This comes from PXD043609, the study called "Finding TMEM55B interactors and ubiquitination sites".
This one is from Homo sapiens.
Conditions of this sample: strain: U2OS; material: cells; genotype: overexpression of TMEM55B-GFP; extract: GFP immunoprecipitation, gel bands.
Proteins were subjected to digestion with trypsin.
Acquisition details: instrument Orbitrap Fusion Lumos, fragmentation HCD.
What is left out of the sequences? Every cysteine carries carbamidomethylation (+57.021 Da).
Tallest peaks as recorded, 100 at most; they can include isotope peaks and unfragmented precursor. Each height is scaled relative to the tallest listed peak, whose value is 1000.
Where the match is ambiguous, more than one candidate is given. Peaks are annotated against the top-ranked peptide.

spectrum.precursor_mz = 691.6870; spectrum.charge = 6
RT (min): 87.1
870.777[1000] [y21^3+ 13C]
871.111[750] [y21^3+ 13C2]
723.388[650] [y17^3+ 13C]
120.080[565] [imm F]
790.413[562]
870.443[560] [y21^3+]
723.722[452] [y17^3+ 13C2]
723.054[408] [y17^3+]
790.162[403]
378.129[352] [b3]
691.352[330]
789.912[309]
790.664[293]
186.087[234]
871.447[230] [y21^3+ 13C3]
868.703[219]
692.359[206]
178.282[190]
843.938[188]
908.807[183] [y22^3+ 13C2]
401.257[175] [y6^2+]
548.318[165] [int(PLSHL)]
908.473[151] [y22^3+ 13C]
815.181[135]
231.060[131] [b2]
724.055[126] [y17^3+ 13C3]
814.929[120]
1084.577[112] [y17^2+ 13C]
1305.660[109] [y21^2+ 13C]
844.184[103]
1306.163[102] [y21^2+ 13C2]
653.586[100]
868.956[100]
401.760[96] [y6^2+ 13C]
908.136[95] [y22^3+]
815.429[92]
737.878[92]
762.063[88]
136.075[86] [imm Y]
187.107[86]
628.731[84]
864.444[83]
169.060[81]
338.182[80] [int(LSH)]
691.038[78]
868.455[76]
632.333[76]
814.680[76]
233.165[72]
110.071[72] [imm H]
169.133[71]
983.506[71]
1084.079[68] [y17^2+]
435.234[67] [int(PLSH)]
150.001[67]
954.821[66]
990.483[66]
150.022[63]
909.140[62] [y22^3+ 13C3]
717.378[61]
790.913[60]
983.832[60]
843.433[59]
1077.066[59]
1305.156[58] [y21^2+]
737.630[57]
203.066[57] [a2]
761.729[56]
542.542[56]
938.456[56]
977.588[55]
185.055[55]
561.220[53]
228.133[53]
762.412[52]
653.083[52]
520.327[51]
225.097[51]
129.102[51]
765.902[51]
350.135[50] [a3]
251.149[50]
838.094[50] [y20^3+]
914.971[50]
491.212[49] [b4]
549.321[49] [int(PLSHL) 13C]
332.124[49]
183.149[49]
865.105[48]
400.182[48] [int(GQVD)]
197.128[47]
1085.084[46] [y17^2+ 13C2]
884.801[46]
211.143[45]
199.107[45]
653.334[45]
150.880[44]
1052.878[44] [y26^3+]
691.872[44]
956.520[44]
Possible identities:
1. DDFLGQVDVPLSHLPTEDPTMERPYTFKDFLLRPR, probability 90%
PTMs: none; Chemical formula: C188H286N48O56S; Precursor mass error: +1.3 ppm; Share of listed intensity explained: 53%; Source protein: E3 ubiquitin-protein ligase NEDD4-like (NEDD4L, Q96PU5); Position in protein: 102-136; Neutral mass: 4144.078 Da